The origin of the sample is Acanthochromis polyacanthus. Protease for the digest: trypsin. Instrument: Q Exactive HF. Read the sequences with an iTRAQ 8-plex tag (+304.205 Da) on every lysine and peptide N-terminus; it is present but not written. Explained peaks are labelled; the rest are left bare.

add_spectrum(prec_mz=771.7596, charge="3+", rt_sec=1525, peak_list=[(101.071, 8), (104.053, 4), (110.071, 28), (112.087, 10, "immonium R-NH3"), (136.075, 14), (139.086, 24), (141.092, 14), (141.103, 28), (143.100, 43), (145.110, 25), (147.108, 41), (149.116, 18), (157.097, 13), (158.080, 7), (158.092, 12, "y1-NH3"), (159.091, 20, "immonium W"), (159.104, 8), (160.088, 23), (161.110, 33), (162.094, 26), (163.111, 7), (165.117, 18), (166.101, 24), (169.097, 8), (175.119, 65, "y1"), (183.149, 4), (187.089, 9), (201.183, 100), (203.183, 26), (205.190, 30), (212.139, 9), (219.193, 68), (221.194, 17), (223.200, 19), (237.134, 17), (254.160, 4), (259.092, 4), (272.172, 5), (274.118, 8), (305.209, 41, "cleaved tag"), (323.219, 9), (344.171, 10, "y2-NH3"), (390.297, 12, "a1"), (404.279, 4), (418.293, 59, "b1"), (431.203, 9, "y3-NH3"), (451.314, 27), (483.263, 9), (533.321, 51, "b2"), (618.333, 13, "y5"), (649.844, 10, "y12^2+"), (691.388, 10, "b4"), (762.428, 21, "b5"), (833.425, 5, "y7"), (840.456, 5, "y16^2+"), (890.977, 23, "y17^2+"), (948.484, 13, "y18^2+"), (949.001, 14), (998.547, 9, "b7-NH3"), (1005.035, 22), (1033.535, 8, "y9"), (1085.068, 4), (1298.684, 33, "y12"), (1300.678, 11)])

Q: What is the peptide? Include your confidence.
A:
* LDTGAPRPPATVTNAVSWR - 0.99

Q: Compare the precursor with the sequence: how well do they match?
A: Calc. m/z 771.7587, error +1.1 ppm.

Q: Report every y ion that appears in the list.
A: y1, y5, y7, y9, y12, y16, y17 and y18.

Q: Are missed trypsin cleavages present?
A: Zero missed sites.

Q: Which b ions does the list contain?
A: b1, b2, b4 and b5.